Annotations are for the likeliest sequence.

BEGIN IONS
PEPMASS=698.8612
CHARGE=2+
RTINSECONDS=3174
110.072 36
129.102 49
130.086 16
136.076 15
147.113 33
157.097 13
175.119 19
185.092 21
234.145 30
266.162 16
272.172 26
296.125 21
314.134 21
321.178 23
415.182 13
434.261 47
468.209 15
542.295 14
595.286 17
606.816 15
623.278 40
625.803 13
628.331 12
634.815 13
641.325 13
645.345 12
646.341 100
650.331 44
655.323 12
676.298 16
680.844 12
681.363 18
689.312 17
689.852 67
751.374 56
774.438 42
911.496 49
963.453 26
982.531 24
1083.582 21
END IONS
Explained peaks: 147.113 (y_1 +K), 234.145 (y_2 +S), 321.178 (y_3 +S), 434.261 (y_4 +L), 646.341 (y_6 +PD), 774.438 (y_7 +K), 911.496 (y_8 +H), 982.531 (y_9 +A), 1083.582 (y_10 +T), 542.295 (y_10²⁺), 606.816 (y_11²⁺ +E), 650.331 (y_12²⁺ +S), 185.092 (b_2 +PS), 314.134 (b_3 +E), 415.182 (b_4 +T), 623.278 (b_6 +AH), 751.374 (b_7 +K), 963.453 (b_9 +PD), 625.803 (b_12²⁺ +LSS), 129.102 (y_1-H2O), 130.086 (y_1-NH3), 628.331 (y_6-H2O), 641.325 (y_12-H2O²⁺), 296.125 (b_3-H2O), 468.209 (b_5-H2O), 157.097 (a_2), 595.286 (a_6), 689.852 (precursor-H2O²⁺), 266.162 (internal HK), 110.072 (immonium H)
Assignment: PSETAHKPDLSSK (very strong, 99%)
Modified residues: none
Monoisotopic mass: 1395.6994 Da
Mass error: +6.0 ppm
Share of listed intensity explained: 85%
Bonds covered: 11 of 12
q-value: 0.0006
From protein: Tight junction protein 1 (TJP1, Q07157)
Location: 1554-1566
Taxon: Homo sapiens
Measured neutral mass: 1395.708 Da
Order not fixed by the main ion series: P8-D9

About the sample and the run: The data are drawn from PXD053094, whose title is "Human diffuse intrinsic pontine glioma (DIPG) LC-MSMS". Biological source: Homo sapiens. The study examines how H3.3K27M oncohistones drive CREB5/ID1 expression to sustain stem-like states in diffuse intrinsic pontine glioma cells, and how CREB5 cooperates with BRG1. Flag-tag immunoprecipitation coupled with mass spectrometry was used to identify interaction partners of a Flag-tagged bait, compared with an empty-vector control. Experimental condition: material: anti-Flag immunoprecipitate from whole-cell lysate; extract: Flag affinity pull-down, SDS-PAGE gel bands. The proteins underwent trypsin digestion. Tandem mass spectra were obtained on Q Exactive HF by means of HCD fragmentation.